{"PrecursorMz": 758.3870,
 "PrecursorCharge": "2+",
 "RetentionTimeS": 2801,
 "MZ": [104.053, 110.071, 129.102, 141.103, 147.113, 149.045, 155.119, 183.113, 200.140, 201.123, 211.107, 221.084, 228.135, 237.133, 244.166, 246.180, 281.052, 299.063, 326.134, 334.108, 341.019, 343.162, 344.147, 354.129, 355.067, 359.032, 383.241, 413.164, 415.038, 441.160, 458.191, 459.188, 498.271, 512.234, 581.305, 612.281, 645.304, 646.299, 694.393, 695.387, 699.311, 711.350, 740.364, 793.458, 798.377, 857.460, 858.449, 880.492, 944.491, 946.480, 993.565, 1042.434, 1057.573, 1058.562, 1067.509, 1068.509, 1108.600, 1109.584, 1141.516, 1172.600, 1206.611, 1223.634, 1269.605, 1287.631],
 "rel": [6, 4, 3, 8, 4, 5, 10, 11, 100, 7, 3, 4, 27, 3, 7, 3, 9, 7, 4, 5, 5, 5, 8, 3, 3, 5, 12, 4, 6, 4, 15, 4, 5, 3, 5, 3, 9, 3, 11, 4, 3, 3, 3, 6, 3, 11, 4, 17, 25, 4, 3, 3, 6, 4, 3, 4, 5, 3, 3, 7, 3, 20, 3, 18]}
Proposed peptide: IDNDVDRWVVER (0.50)
Precursor neutral mass: 1514.759 Da
Explained peaks: 201.123 (a2); 211.107 (b2-H2O); 326.134 (b3-NH3); 343.162 (b3); 441.160 (b4-NH3); 458.191 (b4); 1058.562 (y8); 1287.631 (y10)

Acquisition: Biological source: Saccharomyces cerevisiae. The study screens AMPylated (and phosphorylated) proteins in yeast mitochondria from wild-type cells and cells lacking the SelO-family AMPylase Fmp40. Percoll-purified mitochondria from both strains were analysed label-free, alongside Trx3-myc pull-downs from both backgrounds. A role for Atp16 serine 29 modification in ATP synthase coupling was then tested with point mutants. Sample conditions: material: mitochondria; genotype: fmp40 deletion; method: Orbitrap Exploris 480, DDA positive mode. The proteins had been digested by trypsin. Fragmentation | HCD.